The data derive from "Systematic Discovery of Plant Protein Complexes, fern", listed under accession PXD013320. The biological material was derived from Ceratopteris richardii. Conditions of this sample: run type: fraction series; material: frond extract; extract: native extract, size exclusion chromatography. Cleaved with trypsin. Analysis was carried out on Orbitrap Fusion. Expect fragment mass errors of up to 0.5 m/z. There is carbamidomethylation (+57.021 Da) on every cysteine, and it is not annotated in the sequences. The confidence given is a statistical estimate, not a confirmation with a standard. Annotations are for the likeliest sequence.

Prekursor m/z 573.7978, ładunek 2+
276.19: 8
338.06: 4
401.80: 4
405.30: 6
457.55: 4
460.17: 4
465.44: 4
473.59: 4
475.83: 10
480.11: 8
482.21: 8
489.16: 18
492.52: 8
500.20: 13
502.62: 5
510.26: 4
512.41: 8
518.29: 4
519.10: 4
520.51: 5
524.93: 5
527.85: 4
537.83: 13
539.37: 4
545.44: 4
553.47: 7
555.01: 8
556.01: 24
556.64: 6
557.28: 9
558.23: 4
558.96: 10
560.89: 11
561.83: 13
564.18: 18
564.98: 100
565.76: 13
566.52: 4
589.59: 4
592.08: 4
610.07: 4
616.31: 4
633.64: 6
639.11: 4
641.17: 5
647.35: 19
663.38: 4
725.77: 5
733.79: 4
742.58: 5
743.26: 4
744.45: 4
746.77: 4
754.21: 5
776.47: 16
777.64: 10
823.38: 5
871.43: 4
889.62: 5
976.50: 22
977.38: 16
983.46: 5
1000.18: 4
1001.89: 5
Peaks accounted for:
- 564.98: precursor-H2O++
- 976.50: y8
- 647.35: y5
- 776.47: y6
- 977.38: y8 isotope
- 500.20: b5
- 777.64: y6 isotope
- 482.21: b5-H2O
- 276.19: y2
- 405.30: y3
- 518.29: y4
Sequence: GLSLEEIEEK
Confidence: very high, 99%
Theoretical neutral mass: 1145.5816 Da | Neutral mass: 1145.581 Da | Residues the ladder does not order: G1-L2, S3-L4, E9-K10